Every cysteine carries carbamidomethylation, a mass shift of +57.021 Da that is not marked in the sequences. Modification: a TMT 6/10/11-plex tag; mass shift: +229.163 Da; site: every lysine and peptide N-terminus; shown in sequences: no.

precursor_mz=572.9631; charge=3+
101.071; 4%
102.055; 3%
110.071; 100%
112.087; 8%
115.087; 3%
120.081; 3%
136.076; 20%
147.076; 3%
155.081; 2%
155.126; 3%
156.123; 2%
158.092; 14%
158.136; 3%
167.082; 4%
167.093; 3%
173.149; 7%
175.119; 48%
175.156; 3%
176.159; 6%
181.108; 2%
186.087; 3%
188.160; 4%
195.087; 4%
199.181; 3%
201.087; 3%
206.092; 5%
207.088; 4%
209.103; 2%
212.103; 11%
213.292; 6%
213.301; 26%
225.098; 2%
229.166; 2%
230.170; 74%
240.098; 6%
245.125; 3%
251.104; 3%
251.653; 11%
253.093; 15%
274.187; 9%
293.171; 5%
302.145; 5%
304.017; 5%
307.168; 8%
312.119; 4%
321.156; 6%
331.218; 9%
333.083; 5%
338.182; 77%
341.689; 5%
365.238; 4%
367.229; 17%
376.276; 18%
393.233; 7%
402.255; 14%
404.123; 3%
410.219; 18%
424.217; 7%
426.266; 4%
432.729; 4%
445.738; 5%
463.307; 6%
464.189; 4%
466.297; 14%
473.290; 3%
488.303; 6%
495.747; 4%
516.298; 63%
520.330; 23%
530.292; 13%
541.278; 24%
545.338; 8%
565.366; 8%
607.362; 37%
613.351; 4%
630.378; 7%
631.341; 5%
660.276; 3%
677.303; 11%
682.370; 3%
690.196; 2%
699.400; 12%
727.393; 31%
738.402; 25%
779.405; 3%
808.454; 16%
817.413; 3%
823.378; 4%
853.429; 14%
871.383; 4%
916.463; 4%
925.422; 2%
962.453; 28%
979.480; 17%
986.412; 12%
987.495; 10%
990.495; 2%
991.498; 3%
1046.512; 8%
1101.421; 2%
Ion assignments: 376.276 [y1] | 463.307 [y2] | 520.330 [y3] | 607.362 [y4] | 738.402 [y5] | 853.429 [y6] | 990.495 [y7] | 495.747 [y7 2+] | 331.218 [b1] | 402.255 [b2] | 516.298 [b3] | 613.351 [b4] | 727.393 [b5] | 432.729 [b6 2+] | 979.480 [b7] | 424.217 [b6-NH3 2+] | 962.453 [b7-NH3] | 488.303 [a3] | 699.400 [a5] | 464.189 [internal-PNHD] | 110.071 [H immonium] | 230.170 [tag ion]
Suggested sequence: TANPNHDMSGSK
Match probability: 99%
Competing matches: -
Monoisotopic mass: 1715.8667 Da
Intensity explained: 45%
Bonds covered: 11 of 11
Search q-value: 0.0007
Stretches of unproven order: none

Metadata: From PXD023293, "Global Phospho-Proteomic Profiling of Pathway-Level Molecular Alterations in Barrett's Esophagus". Species: Homo sapiens. Sample conditions: material: esophageal biopsy; multiplexed: Barrett's esophagus, paired adjacent normal and non-Barrett's control biopsies. The protease used was trypsin. Measurements were performed with Q Exactive HF-X as the instrument. The peak lists were processed by MaxQuant, which moves fragments of known charge to their 1+ m/z.